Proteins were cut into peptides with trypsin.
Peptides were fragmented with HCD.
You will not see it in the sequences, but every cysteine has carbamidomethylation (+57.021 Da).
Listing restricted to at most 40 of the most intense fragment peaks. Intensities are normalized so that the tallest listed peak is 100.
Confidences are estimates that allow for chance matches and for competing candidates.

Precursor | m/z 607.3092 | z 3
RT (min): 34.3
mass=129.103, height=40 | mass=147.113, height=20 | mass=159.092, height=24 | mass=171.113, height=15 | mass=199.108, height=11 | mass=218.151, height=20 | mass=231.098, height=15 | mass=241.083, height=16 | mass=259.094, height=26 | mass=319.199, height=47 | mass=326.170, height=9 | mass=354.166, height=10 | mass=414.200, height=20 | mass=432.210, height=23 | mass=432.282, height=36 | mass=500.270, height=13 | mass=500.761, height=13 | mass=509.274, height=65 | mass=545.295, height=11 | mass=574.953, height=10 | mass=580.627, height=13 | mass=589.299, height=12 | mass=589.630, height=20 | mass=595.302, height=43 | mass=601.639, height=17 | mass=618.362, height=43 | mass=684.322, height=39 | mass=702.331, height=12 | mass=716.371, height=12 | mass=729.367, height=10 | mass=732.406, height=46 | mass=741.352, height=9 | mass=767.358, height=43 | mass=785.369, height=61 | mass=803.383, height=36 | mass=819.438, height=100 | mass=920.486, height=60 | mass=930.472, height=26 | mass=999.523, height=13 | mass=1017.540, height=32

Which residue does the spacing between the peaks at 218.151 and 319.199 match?
Observed difference: 101.048. Matching residue: threonine (T). Residue mass: 101.048.

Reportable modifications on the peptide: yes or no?
No reportable modification.

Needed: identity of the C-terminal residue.
Lysine (K)

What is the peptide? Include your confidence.
EEIKSDTPTSNWLTAK
Reliability: 0.99
Other contenders: none close

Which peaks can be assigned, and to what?
819.438 is y7; 509.274 is y9^2; 785.369 is b7-18; 920.486 is y8; 319.199 is y3; 732.406 is y6; 618.362 is y5; 129.103 is y1-18; 684.322 is b6-18; 432.282 is y4; 803.383 is b7; 1017.540 is y9; 259.094 is b2; 159.092 is imm. W; 432.210 is internal KSDT; 147.113 is y1; 218.151 is y2; 601.639 is p-17^3; 241.083 is b2-18; 231.098 is a2; 171.113 is internal TP-28; 999.523 is y9-18; 500.761 is y9-17^2; 500.270 is b4; 702.331 is b6; 199.108 is internal TP; 354.166 is b3-18

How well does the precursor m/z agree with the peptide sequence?
The theoretical value, m/z 607.3073, yields a relative error of +3.2 ppm.

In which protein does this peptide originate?
Homeobox protein Hox-D10 (HOXD10, P28358), residues 249 to 264.

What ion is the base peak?
The peak at m/z 819.438 is the ion y7, which here means the last 7 residues (SNWLTAK), charge 1+.